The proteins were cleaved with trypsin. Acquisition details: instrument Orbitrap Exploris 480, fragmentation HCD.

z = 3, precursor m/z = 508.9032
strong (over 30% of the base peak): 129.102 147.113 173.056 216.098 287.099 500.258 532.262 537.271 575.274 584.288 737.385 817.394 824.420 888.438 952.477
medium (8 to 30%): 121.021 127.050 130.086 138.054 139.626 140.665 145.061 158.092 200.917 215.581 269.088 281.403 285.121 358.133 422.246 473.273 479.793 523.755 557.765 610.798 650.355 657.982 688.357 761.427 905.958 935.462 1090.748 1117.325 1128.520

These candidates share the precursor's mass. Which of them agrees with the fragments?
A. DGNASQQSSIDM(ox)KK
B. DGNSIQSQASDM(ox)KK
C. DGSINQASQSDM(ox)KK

A fits best. In terms of matched b and y ions, the counts are 11 for A, 5 for B and 4 for C.

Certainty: 99%
What each peak is:
m/z 129.102: y1-H2O
m/z 130.086: y1-NH3
m/z 145.061: a2
m/z 147.113: y1
m/z 173.056: b2
m/z 216.098: int SQ
m/z 269.088: b3-H2O
m/z 287.099: b3
m/z 358.133: b4
m/z 422.246: y3
m/z 473.273: y4-CH4SO
m/z 532.262: y9-NH3++
m/z 537.271: y4
m/z 584.288: y10++
m/z 610.798: y11-H2O++
m/z 650.355: y5
m/z 737.385: y6
m/z 824.420: y7
m/z 952.477: y8